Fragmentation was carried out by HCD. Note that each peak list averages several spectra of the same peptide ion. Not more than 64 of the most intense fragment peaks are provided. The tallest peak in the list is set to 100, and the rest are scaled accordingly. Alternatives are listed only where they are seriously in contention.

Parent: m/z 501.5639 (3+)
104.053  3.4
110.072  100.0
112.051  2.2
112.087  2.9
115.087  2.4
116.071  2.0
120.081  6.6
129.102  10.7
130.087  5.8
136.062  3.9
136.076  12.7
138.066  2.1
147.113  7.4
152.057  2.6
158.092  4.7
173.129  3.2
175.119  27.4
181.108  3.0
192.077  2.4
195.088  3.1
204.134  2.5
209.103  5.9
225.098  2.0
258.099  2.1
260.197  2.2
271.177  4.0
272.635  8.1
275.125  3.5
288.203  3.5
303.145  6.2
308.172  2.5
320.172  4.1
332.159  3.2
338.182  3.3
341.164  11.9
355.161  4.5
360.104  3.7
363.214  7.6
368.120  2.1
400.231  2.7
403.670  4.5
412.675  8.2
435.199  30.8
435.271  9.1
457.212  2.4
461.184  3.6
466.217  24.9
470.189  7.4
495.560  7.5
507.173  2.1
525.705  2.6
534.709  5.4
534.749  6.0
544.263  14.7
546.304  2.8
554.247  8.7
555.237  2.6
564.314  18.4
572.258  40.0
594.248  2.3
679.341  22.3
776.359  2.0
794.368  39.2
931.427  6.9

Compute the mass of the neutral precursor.
Evaluating 3 × (m/z − 1.00728) gives 1501.670 Da.

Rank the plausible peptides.
YRDHHDDEFIR
Est. probability: 99%

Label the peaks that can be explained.
110.072 -> imm(H) | 112.087 -> imm(R-NH3) | 120.081 -> imm(F) | 136.076 -> imm(Y) | 158.092 -> y1-NH3 | 175.119 -> y1 | 271.177 -> y2-NH3 | 275.125 -> HH internal | 288.203 -> y2 | 303.145 -> b2-NH3 | 320.172 -> b2 | 355.161 -> b5^2+ | 360.104 -> DDE internal | 368.120 -> HDD internal | 403.670 -> b6-H2O^2+ | 412.675 -> b6^2+ | 435.199 -> b3 | 435.271 -> y3 | 457.212 -> y7-H2O^2+ | 461.184 -> b7-H2O^2+ | 466.217 -> y7^2+ | 470.189 -> b7^2+ | 495.560 -> p-H2O^3+ | 507.173 -> DDEF internal | 525.705 -> b8-H2O^2+ | 534.709 -> b8^2+ | 534.749 -> y8^2+ | 544.263 -> a4 | 546.304 -> y4-H2O | 554.247 -> b4-H2O | 564.314 -> y4 | 572.258 -> b4 | 679.341 -> y5 | 776.359 -> y6-H2O | 794.368 -> y6 | 931.427 -> y7